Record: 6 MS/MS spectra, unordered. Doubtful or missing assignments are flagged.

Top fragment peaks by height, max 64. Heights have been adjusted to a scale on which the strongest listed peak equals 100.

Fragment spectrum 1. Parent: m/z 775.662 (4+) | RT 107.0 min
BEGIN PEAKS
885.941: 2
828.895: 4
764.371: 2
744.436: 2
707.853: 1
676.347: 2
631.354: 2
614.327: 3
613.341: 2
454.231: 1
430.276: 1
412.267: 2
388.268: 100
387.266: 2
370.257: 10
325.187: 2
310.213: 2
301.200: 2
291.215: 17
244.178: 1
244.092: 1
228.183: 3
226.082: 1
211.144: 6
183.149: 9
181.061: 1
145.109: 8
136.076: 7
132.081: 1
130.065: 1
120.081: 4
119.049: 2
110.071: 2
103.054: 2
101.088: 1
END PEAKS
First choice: (itraq4)-VVSMDENFHPLNELIPLVYIQDPK(itraq4) selected as M+1
Confidence: 70%
Other candidates: (itraq4)-VVSMDEN(deam)FHPLNELIPLVYIQDPK(itraq4), 10%; (itraq4)-VVSMDENFHPLN(deam)ELIPLVYIQDPK(itraq4), 5%
A deamidated peptide is hard to tell from a heavier isotope of the unmodified one.
Fragment annotation (top candidate): 291.215 (y1+); 388.268 (y2+); 631.354 (y4+); 744.436 (y5+); 244.178 (b1+); 430.276 (b3+); 676.347 (b5+); 764.371 (b12++); 828.895 (b13++); 370.257 (y2-H2O+); 613.341 (y4-H2O+); 614.327 (y4-NH3+); 412.267 (b3-H2O+); 183.149 (int. PL-CO); 211.144 (int. PL); 226.082 (int. EN-H2O); 244.092 (int. EN); 310.213 (int. PLV); 325.187 (int. PLN); 454.231 (int. PLNE); 110.071 (H immonium); 120.081 (F immonium); 136.076 (Y immonium); 145.109 (cleaved tag)

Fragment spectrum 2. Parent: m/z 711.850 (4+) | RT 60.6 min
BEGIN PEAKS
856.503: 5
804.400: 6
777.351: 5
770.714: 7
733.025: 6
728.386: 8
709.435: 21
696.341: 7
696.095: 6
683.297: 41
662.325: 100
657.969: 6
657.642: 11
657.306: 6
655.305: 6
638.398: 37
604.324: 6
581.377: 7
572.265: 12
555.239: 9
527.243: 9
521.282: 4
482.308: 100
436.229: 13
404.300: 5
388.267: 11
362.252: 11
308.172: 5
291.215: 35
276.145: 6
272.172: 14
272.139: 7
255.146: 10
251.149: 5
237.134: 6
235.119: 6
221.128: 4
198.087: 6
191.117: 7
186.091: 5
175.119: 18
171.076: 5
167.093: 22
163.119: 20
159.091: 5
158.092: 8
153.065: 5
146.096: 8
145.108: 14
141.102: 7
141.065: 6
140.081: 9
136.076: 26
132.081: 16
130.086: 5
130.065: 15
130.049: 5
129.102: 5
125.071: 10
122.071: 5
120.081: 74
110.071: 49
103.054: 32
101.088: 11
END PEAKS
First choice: (itraq4)-C(cam)SYQPTM(ox)EGVHTVHVTFAGVPIPR selected as M+1
Confidence: 60%
Other candidates: (itraq4)-C(cam)SYQP(ox)TMEGVHTVHVTFAGVPIPR selected as M+1, 25%
Same sequence; the site is what is uncertain.
Fragment annotation (top candidate): 175.119 (y1+); 272.172 (y2+); 482.308 (y4+); 581.377 (y5+); 638.398 (y6+); 709.435 (y7+); 856.503 (y8+); 555.239 (b3+); 683.297 (b4+); 158.092 (y1-NH3+); 255.146 (y2-NH3+); 527.243 (a3+); 237.134 (int. VH); 110.071 (H immonium); 120.081 (F immonium); 136.076 (Y immonium); 145.108 (cleaved tag)

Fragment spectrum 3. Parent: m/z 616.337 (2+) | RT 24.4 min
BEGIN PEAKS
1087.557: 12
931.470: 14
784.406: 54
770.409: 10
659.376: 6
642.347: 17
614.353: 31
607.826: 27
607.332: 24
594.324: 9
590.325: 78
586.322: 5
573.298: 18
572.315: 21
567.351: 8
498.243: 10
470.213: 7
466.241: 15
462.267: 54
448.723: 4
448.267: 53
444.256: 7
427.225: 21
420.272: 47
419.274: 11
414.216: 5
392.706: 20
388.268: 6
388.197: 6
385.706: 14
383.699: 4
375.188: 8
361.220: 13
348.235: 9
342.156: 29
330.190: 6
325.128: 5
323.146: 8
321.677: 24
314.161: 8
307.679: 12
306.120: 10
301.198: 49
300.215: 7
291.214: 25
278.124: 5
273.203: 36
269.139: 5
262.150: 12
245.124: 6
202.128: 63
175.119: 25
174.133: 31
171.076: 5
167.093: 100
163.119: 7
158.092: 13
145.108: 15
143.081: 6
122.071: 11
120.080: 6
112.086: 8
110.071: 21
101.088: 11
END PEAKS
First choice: (itraq4)-GVFH(cam)QTVSR
Confidence: 90%
Fragment annotation: 175.119 (y1+); 262.150 (y2+); 361.220 (y3+); 462.267 (y4+); 590.325 (y5+); 784.406 (y6+); 392.706 (y6++); 931.470 (y7+); 466.241 (y7++); 202.128 (b1+); 301.198 (b2+); 448.267 (b3+); 642.347 (b4+); 321.677 (b4++); 770.409 (b5+); 385.706 (b5++); 158.092 (y1-NH3+); 245.124 (y2-NH3+); 444.256 (y4-H2O+); 572.315 (y5-H2O+); 573.298 (y5-NH3+); 383.699 (y6-H2O++); 427.225 (b6-H2O++); 174.133 (a1+); 273.203 (a2+); 420.272 (a3+); 614.353 (a4+); 607.332 (prec-H2O++); 607.826 (prec-NH3++); 314.161 (int. FH(cam)-CO); 323.146 (int. H(cam)Q); 342.156 (int. FH(cam)); 470.213 (int. FH(cam)Q); 110.071 (H immonium); 112.086 (R-NH3 immonium); 120.080 (F immonium); 145.108 (cleaved tag)

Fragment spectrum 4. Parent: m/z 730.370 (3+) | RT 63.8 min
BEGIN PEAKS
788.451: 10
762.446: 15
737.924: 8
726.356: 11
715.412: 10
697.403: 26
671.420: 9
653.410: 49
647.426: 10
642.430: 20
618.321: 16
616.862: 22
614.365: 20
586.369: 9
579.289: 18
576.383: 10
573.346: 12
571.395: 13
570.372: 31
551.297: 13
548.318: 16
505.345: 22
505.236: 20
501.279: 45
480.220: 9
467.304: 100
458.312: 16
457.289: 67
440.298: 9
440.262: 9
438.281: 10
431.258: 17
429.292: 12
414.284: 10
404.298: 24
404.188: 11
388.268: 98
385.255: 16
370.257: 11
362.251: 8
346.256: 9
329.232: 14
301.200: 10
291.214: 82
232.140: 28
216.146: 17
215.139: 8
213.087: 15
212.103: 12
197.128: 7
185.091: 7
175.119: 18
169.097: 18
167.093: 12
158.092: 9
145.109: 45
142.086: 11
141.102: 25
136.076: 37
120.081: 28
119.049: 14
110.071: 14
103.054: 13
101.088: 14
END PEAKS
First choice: (itraq4)-ITVIAVYEDGDGGHLTGN(deam)GR
Confidence: 80%
Other candidates: none of these, 20%
Fragment annotation: 175.119 (y1+); 232.140 (y2+); 404.188 (y4+); 505.236 (y5+); 618.321 (y6+); 458.312 (b3+); 571.395 (b4+); 642.430 (b5+); 158.092 (y1-NH3+); 440.298 (b3-H2O+); 110.071 (H immonium); 136.076 (Y immonium); 145.109 (cleaved tag)

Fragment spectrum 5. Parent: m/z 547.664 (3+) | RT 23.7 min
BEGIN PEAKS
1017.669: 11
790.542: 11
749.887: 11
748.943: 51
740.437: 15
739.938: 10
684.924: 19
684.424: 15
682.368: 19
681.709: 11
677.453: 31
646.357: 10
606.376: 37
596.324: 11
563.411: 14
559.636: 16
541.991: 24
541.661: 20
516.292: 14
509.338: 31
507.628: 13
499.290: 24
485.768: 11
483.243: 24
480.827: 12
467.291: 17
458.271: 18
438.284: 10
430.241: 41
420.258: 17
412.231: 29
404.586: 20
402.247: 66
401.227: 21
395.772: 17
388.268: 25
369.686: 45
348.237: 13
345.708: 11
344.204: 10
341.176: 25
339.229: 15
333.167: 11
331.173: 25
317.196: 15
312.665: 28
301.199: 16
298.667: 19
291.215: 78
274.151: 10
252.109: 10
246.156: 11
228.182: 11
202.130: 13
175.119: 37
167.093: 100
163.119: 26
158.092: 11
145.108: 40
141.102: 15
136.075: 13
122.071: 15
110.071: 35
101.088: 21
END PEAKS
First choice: (itraq4)-EGVH(cam)GGLINK(itraq4)K(itraq4)
Confidence: 90%
Fragment annotation: 291.215 (y1+); 563.411 (y2+); 677.453 (y3+); 339.229 (y3++); 790.542 (y4+); 395.772 (y4++); 480.827 (y6++); 1017.669 (y7+); 509.338 (y7++); 606.376 (y8++); 404.586 (y8+++); 684.424 (y10++); 274.151 (b1+); 331.173 (b2+); 430.241 (b3+); 312.665 (b4++); 341.176 (b5++); 369.686 (b6++); 412.231 (b3-H2O+); 246.156 (a1+); 402.247 (a3+); 541.661 (prec-H2O+++); 541.991 (prec-NH3+++); 252.109 (int. H(cam)G); 110.071 (H immonium); 145.108 (cleaved tag); 684.924 (y10++ 13C)

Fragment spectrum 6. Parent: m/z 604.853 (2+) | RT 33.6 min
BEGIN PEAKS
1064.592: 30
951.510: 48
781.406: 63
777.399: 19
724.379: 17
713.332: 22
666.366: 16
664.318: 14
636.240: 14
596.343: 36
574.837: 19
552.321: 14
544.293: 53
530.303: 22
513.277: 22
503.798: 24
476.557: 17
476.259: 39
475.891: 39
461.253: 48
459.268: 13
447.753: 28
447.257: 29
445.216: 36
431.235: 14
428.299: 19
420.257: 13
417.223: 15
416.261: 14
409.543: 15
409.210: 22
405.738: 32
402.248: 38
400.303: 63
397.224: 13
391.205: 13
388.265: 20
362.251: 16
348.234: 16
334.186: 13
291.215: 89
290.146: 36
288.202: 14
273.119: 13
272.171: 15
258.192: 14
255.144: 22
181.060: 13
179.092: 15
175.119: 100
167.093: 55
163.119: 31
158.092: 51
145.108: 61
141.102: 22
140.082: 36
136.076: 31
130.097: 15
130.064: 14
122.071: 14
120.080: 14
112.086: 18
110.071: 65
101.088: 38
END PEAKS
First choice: (itraq4)-LGLGH(cam)NQIR
Confidence: 75%
Other candidates: none of these, 25%
Fragment annotation: 175.119 (y1+); 288.202 (y2+); 416.261 (y3+); 530.303 (y4+); 724.379 (y5+); 781.406 (y6+); 391.205 (y6++); 447.753 (y7++); 951.510 (y8+); 476.259 (y8++); 258.192 (b1+); 428.299 (b3+); 397.224 (b6++); 461.253 (b7++); 158.092 (y1-NH3+); 513.277 (y4-NH3+); 400.303 (a3+); 596.343 (prec-NH3++); 110.071 (H immonium); 112.086 (R-NH3 immonium); 145.108 (cleaved tag)

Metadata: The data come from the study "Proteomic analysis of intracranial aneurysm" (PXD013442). Organism of origin: Homo sapiens. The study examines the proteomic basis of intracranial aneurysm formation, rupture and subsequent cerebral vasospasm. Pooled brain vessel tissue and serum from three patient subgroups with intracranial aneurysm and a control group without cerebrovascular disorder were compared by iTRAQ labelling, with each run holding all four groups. Sample details: material: brain vessel tissue; groups in itraq mix: control and three intracranial aneurysm subgroups (pooled). Cleavage enzyme: trypsin. Peptides were fragmented with HCD and the spectra were recorded on LTQ Orbitrap.